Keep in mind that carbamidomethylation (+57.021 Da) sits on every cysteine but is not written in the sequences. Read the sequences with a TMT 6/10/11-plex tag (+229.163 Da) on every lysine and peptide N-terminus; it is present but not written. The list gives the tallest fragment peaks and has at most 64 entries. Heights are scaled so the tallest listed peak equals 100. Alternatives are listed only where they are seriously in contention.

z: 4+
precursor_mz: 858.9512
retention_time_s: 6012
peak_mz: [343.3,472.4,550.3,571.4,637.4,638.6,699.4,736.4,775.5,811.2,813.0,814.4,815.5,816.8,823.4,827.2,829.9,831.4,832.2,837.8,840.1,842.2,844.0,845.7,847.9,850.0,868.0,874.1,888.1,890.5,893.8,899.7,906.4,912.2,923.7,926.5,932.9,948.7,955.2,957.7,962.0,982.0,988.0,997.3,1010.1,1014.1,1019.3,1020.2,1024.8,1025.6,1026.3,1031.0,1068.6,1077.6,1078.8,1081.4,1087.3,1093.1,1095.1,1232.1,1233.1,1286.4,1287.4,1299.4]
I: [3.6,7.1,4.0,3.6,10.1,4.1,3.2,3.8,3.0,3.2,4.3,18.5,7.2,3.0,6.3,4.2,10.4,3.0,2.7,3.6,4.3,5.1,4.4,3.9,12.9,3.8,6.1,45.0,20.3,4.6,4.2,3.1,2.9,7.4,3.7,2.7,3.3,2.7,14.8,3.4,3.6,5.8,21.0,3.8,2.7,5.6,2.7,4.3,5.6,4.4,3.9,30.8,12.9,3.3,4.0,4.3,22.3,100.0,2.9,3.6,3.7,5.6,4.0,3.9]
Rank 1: no confident match
Measured neutral mass: 3431.776 Da

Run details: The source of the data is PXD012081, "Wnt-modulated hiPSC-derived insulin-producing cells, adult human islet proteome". Species sampled: Homo sapiens. Sample details: run type: fraction series; material: hiPSC-derived pancreatic endocrine cells and adult pancreatic islets (mixed in TMT pool); extract: basic pH reversed-phase peptide fraction. The proteins were cleaved with trypsin. Peptides were fragmented with CID and the spectra were recorded on Orbitrap Fusion. Fragment masses are of low resolution, good to about 0.5 m/z.